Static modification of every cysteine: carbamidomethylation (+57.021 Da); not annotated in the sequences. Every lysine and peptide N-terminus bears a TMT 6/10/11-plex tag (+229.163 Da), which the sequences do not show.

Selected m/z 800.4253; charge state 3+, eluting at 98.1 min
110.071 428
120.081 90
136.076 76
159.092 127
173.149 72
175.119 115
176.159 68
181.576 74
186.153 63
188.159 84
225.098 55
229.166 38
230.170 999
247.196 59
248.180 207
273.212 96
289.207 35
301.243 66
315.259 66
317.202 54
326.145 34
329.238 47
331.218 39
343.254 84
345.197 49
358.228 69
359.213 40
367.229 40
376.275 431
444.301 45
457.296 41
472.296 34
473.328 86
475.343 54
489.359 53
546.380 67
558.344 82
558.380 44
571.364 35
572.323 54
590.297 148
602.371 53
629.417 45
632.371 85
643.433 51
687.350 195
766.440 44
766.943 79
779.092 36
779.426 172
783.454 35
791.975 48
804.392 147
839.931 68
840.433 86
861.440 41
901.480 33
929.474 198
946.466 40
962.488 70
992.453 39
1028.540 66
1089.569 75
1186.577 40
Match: SGTDVDAANLRETFM(+15.99)GLK (highly likely)
PTMs: oxidation on M15; Molecular formula: C97[13C]8H173N25[15N]2O34S; Monoisotopic mass: 2398.2568 Da; Error: -1.1 ppm; Bond coverage: 7 of 17; Source protein: Caspase-3 (Casp3, P70677); Organism: Mus musculus; Order not fixed by the main ion series: G2-D4, V5-D6, N9-M15
Fragment annotation:
376.275: y1
489.359: y2
546.380: y3
317.202: b1
590.297: b4
804.392: b6
946.466: b8
629.417: y4-CH4SO
289.207: a1
779.092: parent-CH4SO^3
120.081: immonium F
230.170: tag ion

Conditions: The origin of the sample is Mus musculus. enzyme=trypsin. Instrument = Orbitrap Eclipse; fragmentation = HCD.